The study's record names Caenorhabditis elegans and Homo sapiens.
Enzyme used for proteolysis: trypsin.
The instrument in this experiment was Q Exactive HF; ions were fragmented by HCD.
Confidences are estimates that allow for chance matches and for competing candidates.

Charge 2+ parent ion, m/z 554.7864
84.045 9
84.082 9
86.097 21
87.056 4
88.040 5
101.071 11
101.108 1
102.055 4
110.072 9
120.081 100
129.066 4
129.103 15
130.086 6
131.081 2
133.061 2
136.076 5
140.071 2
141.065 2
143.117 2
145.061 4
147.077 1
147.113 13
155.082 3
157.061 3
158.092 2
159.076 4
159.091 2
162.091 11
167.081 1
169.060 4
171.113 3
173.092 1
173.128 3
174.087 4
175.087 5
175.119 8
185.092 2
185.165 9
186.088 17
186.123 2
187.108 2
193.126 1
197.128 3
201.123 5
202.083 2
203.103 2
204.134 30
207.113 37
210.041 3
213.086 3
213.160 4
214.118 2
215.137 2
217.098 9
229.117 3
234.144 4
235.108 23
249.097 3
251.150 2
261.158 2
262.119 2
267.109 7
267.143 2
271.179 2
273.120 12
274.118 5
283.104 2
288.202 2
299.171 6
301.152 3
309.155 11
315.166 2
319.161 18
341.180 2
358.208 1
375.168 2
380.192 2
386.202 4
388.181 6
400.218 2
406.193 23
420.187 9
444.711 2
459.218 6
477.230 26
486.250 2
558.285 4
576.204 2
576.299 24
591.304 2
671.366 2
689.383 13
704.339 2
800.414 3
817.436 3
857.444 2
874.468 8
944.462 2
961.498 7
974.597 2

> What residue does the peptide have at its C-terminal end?
It is lysine (K).

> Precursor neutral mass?
Subtract 1.00728 from the m/z and multiply the result by 2: 1107.558 Da.

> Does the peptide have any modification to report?
Yes - deamidation on N9.

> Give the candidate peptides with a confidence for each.
1. FSGQIVASN[Deamidated]GK [very strong]

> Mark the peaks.
84.045 -> Imm-Q-NH3, 84.082 -> Imm-K-NH3, 86.097 -> Imm-L/I, 101.071 -> Imm-Q, 101.108 -> Imm-K, 120.081 -> Imm-F, 129.103 -> y1-H2O, 130.086 -> y1-NH3, 131.081 -> internal-AS-CO, 141.065 -> internal-AS-H2O, 143.117 -> internal-VA-CO, 145.061 -> internal-SG, 147.113 -> y1, 158.092 -> internal-GQ-CO, 159.076 -> internal-AS, 171.113 -> internal-VA, 185.165 -> internal-IV-CO, 186.088 -> internal-GQ, 186.123 -> y2-H2O, 187.108 -> y2-NH3, 204.134 -> y2, 207.113 -> a2, 213.160 -> internal-IV, 217.098 -> b2-H2O, 235.108 -> b2, 273.120 -> internal-SGQ, 274.118 -> b3-H2O, 299.171 -> internal-GQI, 301.152 -> y3-H2O, 319.161 -> y3, 386.202 -> internal-SGQI, 388.181 -> y4-H2O, 400.218 -> y8-H2O^2+, 406.193 -> y4, 420.187 -> b4, 459.218 -> y5-H2O, 477.230 -> y5, 558.285 -> y6-H2O, 576.299 -> y6, 671.366 -> y7-H2O, 689.383 -> y7, 800.414 -> y8-NH3, 817.436 -> y8, 857.444 -> y9-NH3, 874.468 -> y9, 961.498 -> y10

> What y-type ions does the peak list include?
y1, y2, y3, y4, y5, y6, y7, y8, y9 and y10.

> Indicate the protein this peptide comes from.
Secreted protein (CELE_ZK856.7, Q23642, Caenorhabditis elegans), residues 31 to 41.